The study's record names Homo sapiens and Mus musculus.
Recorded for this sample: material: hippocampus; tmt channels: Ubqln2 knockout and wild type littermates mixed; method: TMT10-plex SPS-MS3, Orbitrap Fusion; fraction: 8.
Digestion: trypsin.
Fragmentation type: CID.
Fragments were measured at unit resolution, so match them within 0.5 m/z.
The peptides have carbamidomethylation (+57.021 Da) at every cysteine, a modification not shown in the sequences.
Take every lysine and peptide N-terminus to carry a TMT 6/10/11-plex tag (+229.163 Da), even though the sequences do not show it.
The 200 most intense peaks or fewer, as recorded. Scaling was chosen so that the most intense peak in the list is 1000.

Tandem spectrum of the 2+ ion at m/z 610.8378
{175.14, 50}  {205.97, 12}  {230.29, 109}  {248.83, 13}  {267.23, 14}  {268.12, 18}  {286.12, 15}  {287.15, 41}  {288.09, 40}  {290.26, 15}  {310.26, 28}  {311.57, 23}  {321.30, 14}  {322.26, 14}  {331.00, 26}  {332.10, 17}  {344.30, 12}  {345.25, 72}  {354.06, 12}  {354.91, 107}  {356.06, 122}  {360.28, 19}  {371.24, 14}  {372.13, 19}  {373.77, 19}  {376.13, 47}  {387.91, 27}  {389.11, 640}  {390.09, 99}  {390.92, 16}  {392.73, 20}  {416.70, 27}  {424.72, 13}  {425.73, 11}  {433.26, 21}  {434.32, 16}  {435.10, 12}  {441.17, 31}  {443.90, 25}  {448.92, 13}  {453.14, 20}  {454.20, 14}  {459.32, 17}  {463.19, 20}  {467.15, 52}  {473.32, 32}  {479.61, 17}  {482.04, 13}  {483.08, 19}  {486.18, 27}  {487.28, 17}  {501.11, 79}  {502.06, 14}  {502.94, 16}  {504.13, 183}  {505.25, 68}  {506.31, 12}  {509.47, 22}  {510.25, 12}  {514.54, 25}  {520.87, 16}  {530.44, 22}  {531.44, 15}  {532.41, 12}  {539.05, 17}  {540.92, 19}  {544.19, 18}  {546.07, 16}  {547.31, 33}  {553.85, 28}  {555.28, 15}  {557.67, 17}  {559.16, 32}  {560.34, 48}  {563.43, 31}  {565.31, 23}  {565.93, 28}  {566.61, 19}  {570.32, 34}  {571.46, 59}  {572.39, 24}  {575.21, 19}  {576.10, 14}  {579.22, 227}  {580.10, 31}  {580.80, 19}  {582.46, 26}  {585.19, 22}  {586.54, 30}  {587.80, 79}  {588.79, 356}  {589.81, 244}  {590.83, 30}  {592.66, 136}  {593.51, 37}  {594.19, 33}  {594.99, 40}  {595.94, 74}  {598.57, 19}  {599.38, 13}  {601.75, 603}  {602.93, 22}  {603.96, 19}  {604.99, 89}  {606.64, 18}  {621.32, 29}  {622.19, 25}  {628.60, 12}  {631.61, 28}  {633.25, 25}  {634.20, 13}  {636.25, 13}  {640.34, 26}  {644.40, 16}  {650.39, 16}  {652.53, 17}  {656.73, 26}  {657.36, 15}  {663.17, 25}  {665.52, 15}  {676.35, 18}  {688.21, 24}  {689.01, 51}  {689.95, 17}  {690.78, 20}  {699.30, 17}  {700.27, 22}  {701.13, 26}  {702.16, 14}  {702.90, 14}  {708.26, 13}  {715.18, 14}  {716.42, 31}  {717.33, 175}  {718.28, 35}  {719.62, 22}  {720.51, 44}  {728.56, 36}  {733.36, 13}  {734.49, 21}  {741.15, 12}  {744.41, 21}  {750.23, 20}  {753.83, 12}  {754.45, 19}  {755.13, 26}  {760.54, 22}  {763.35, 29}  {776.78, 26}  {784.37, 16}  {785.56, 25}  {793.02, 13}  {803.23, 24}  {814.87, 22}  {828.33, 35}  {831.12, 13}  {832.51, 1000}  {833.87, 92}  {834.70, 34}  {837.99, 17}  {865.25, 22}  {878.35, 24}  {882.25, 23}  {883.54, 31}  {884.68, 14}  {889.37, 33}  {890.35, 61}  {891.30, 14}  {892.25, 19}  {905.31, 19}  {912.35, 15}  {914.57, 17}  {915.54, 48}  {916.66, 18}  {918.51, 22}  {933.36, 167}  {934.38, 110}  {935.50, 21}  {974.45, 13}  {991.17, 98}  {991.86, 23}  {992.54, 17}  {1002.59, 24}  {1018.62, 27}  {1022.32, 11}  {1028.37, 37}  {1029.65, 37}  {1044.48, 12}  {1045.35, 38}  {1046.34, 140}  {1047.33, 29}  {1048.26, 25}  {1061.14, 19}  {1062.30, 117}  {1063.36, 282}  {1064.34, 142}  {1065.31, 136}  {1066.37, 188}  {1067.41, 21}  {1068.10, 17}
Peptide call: GTISEDTIR (prob. 65%); else GTLSEDTIR (prob. 35%)
I/L variants: identical fragment masses.
Interpreted peaks (first sequence): 832.51 b6+; 389.11 y3+; 601.75 p-H2O++; 504.13 y4+; 717.33 b5+; 933.36 b7+; 1046.34 b8+; 934.38 y8+; 390.09 y3+ isotope; 505.25 y4+ isotope; 287.15 b1+; 288.09 y2+; 718.28 b5+ isotope; 570.32 b4-H2O+; 473.32 a3+; 1047.33 b8+ isotope; 486.18 y4-H2O+; 633.25 y5+; 935.50 y8+ isotope; 634.20 y5+ isotope